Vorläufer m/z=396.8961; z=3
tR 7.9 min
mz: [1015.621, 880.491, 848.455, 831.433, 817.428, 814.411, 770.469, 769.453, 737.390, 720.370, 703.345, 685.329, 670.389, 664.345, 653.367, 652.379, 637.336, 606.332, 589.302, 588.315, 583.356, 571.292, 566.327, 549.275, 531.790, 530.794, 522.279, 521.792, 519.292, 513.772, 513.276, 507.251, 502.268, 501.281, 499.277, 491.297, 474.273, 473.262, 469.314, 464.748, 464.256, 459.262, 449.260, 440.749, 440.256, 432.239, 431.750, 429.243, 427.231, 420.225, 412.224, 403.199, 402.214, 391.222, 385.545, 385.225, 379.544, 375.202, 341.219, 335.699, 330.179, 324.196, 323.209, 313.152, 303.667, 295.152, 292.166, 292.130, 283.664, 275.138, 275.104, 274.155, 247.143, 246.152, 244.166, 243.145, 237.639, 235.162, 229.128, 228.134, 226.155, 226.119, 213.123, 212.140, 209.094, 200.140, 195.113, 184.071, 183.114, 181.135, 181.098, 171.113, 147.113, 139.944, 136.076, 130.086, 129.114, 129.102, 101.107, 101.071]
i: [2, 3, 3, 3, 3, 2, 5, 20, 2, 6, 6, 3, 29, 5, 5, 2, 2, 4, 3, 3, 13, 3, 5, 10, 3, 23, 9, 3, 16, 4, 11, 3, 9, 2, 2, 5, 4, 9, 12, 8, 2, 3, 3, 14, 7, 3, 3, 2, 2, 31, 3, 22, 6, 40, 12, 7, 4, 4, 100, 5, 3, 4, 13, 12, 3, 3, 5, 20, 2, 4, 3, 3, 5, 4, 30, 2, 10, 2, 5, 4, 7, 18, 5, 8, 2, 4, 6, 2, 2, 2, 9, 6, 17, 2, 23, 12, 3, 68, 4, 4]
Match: KYQVSNKPPK [confident, 99%]
Modified residues: none
Monoisotopic mass: 1187.6663 Da
Intensity explained: 79%
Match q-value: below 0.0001
Species: Cellulophaga lytica
Measured neutral mass: 1187.666 Da
Residues the ladder does not order: none
Marked peaks: 101.071 (immonium Q), 101.107 (a1), 129.102 (y1-18), 130.086 (y1-17), 136.076 (immonium Y), 147.113 (y1), 171.113 (y3(2+)), 195.113 (PP internal), 200.140 (QV-28 internal), 226.155 (y2-18), 228.134 (QV internal), 235.162 (y4(2+)), 243.145 (NK internal), 244.166 (y2), 274.155 (b2-18), 275.138 (b2-17), 292.130 (YQ internal), 292.166 (b2), 295.152 (b5-17(2+)), 303.667 (b5(2+)), 323.209 (y3-18), 324.196 (y3-17), 330.179 (SNK internal), 335.699 (y6(2+)), 341.219 (y3), 391.222 (parent-17(3+)), 402.214 (b3-18), 403.199 (b3-17), 420.225 (b3), 427.231 (SNKP internal), 429.243 (VSNK internal), 440.256 (y8-18(2+)), 440.749 (y8-17(2+)), 449.260 (y8(2+)), 464.256 (b8-18(2+)), 464.748 (b8-17(2+)), 469.314 (y4), 473.262 (b8(2+)), 491.297 (a4), 501.281 (b4-18), 502.268 (b4-17), 513.276 (b9-17(2+)), 519.292 (b4), 521.792 (b9(2+)), 522.279 (y9-17(2+)), 530.794 (y9(2+)), 566.327 (y5-17), 583.356 (y5), 588.315 (b5-18), 589.302 (b5-17), 606.332 (b5), 652.379 (y6-18), 653.367 (y6-17), 670.389 (y6), 703.345 (b6-17), 720.370 (b6), 769.453 (y7), 831.433 (b7-17), 848.455 (b7), 880.491 (y8-17)

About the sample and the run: The study's record names Cellulophaga lytica and Pseudosulfitobacter pseudonitzschiae. Conditions of this sample: material: cells from agar colonies; medium: RMAR agar (1.2% agar). Proteins were cut into peptides with trypsin. Run on Orbitrap Exploris 480, fragmented with HCD.